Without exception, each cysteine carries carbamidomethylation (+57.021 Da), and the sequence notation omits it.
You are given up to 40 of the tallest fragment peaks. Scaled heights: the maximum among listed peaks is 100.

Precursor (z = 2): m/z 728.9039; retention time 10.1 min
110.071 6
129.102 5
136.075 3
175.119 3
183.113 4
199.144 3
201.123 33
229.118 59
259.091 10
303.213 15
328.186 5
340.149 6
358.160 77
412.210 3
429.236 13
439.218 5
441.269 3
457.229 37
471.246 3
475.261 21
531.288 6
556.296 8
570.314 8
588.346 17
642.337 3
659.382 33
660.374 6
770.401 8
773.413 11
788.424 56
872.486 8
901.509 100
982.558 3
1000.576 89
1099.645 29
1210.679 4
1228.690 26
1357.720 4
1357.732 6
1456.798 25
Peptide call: VEEVVLEAIGDRK
Match confidence: almost certain, 99%
Error: -0.0 ppm; Explained intensity: 89%; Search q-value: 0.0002
Assignments: 303.213 y2, 475.261 y4, 588.346 y5, 659.382 y6, 788.424 y7, 901.509 y8, 1000.576 y9, 1099.645 y10, 1228.690 y11, 1357.732 y12, 229.118 b2, 358.160 b3, 457.229 b4, 556.296 b5, 129.102 y1-H2O, 1210.679 y11-H2O, 340.149 b3-H2O, 439.218 b4-H2O, 201.123 a2, 429.236 a4, 1456.798 prec, 199.144 VV internal, 259.091 EE internal, 328.186 EVV internal, 441.269 EVVL internal

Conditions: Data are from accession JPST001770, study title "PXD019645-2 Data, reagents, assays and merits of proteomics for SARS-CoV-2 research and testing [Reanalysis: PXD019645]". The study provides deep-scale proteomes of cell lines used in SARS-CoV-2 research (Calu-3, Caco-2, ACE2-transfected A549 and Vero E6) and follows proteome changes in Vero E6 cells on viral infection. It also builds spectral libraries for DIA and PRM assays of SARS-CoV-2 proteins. Cell line proteomes, deep-scale with peptide fractionation; LC-MS/MS on an Orbitrap Fusion Lumos; reanalysed with MaxQuant. Peptides were produced with trypsin as the protease. The instrument used was Orbitrap Fusion Lumos.